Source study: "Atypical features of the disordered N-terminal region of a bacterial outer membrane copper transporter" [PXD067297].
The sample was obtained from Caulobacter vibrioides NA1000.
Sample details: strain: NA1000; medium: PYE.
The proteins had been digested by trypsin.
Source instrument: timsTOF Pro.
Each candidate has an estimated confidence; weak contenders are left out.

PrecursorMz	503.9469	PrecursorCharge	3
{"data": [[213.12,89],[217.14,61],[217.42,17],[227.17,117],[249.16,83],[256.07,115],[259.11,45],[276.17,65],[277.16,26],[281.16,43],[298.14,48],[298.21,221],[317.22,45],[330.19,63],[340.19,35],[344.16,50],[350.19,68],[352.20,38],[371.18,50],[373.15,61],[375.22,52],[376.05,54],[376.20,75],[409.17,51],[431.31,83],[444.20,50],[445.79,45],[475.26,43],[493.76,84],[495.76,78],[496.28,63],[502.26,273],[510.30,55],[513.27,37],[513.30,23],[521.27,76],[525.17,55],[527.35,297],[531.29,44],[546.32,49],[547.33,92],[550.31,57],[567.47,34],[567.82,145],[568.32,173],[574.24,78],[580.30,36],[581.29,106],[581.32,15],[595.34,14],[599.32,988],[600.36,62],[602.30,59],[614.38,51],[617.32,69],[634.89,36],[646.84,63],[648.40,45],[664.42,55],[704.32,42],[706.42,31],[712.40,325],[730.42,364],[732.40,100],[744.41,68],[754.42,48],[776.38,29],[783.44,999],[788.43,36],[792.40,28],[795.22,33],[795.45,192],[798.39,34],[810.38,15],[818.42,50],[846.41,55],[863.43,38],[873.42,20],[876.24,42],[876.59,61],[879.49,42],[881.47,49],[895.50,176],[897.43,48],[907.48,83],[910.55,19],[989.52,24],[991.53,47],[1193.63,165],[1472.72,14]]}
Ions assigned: none made
First choice: none found